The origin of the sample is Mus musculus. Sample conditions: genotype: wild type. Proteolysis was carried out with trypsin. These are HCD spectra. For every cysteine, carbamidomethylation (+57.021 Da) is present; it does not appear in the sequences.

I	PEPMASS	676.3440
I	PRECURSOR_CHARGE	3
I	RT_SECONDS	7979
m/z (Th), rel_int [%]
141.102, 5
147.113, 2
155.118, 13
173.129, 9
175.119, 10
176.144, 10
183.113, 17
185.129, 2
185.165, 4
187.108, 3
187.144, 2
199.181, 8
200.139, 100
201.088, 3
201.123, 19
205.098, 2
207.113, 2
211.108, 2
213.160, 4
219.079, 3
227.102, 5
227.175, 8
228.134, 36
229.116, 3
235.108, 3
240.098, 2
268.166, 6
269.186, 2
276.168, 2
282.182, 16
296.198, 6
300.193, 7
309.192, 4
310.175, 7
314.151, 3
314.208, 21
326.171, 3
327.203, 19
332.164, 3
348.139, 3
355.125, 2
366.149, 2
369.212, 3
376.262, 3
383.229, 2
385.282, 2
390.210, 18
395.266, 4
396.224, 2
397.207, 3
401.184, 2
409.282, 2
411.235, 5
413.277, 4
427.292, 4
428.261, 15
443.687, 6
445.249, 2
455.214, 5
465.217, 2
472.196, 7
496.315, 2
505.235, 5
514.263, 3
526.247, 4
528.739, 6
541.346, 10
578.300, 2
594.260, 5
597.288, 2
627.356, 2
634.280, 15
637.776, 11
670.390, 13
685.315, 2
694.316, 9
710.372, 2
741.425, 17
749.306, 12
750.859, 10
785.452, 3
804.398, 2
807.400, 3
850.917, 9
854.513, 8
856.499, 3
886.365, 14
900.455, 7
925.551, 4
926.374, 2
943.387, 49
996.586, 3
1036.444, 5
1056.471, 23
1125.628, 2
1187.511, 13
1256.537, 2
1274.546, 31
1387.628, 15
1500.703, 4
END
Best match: NLVSLLLSMLGHDEDNTR
How sure: 0.99
Calculated mass: 2026.0153 Da | Share of listed intensity explained: 74% | Bond coverage: 16 of 17 | Protein's organism: Mus musculus | Precursor neutral mass: 2026.010 Da | Order not fixed by the main ion series: N1-L2
Identified fragments:
ion	m/z
y1	175.119
y2	276.168
y3	390.210
y4	505.235
y5	634.280
y6	749.306
y7	886.365
y7²⁺	443.687
y8	943.387
y8²⁺	472.196
y9	1056.471
y9²⁺	528.739
y10	1187.511
y10²⁺	594.260
y11	1274.546
y11²⁺	637.776
y12	1387.628
y12²⁺	694.316
y13	1500.703
y13²⁺	750.859
y14²⁺	807.400
y15²⁺	850.917
y16²⁺	900.455
b2	228.134
b3	327.203
y6-H2O²⁺	366.149
y11-H2O	1256.537
y12-H2O²⁺	685.315
b2-NH3	211.108
b3-H2O	309.192
b3-NH3	310.175
b4-H2O	396.224
b4-NH3	397.207
a2	200.139
SL-CO internal	173.129
SL-H2O internal	183.113
LV-CO internal	185.165
VS internal	187.108
LL-CO internal	199.181
SL internal	201.123
LV internal	213.160
SM internal	219.079
LL internal	227.175
LVS-H2O internal	282.182
SLL-H2O internal	296.198
LVS internal	300.193
LSM-H2O internal	314.151
SLL internal	314.208
LSM internal	332.164
LVSL internal	413.277
SLLL internal	427.292
LLSM internal	445.249
Probable co-eluting peptide: FSMVLPEVEAALAEIPGVR [z=3] - b2 235.108, y4 428.261, b4 465.217, y5 541.346, b5 578.300, y6 670.390, y7 741.425, b7 804.398, y8 854.513, y9 925.551, y10 996.586, y11 1125.628